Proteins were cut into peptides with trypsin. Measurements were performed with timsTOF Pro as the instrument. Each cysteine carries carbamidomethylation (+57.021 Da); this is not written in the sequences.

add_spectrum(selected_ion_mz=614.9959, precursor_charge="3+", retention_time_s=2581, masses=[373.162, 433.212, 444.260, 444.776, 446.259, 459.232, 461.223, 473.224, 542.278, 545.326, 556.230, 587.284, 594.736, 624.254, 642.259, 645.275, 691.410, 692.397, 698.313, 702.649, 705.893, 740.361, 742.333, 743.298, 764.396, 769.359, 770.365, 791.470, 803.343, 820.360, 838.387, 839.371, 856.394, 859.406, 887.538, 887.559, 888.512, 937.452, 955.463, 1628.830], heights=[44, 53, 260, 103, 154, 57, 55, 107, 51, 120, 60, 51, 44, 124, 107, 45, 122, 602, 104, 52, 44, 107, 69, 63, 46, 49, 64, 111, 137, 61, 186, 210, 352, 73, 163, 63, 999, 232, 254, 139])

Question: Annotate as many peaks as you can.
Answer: 446.26 is y4, 545.33 is y5 +V, 692.40 is y6 +F, 791.47 is y7 +V, 888.51 is y8 +P, 705.89 is y13^2, 1628.83 is y15 +SM, 433.21 is b4, 769.36 is b7 +HQA, 856.39 is b8 +S, 955.46 is b9 +V, 838.39 is b8-18, 839.37 is b8-17, 937.45 is b9-18

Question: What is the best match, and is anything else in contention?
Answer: TLSMHQASVPVFVQ[Deamidated]GLK (0.95)

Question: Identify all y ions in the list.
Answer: y4, y5, y6, y7, y8, y13 and y15.

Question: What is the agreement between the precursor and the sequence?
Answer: From the calculated m/z, 614.9976, an error of -2.8 ppm follows.

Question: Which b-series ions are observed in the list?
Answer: b4, b7, b8 and b9.

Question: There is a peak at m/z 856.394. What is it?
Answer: The ion at m/z 856.394 is b8, corresponding to the first 8 residues (TLSMHQAS), charge 1+.